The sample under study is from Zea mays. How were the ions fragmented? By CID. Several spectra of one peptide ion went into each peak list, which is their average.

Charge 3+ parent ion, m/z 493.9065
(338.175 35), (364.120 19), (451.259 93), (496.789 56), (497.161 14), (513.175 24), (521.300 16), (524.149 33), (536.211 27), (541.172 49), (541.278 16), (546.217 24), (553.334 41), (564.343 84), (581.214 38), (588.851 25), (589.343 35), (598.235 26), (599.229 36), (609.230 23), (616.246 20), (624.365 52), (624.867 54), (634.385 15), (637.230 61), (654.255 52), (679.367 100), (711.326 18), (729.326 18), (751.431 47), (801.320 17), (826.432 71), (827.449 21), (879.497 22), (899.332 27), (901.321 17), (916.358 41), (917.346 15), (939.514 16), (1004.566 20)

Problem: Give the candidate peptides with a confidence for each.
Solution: QDHC(+57.02)LFDLLYR
Posterior probability: 99%
Alternatives: none found

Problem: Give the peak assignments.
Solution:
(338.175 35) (y2), (364.120 19) (b3-NH3), (451.259 93) (y3), (496.789 56) (unknown), (497.161 14) (unknown), (513.175 24) (a4), (521.300 16) (unknown), (524.149 33) (b4-NH3), (536.211 27) (int. C(+57.02)LFD), (541.172 49) (b4), (541.278 16) (unknown), (546.217 24) (unknown), (553.334 41) (unknown), (564.343 84) (y4), (581.214 38) (unknown), (588.851 25) (unknown), (589.343 35) (unknown), (598.235 26) (unknown), (599.229 36) (unknown), (609.230 23) (unknown), (616.246 20) (unknown), (624.365 52) (unknown), (624.867 54) (unknown), (634.385 15) (unknown), (637.230 61) (b5-NH3), (654.255 52) (b5), (679.367 100) (y5), (711.326 18) (unknown), (729.326 18) (unknown), (751.431 47) (unknown), (801.320 17) (b6), (826.432 71) (y6), (827.449 21) (unknown), (879.497 22) (unknown), (899.332 27) (unknown), (901.321 17) (unknown), (916.358 41) (unknown), (917.346 15) (unknown), (939.514 16) (y7), (1004.566 20) (unknown)

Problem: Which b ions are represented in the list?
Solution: b4, b5 and b6.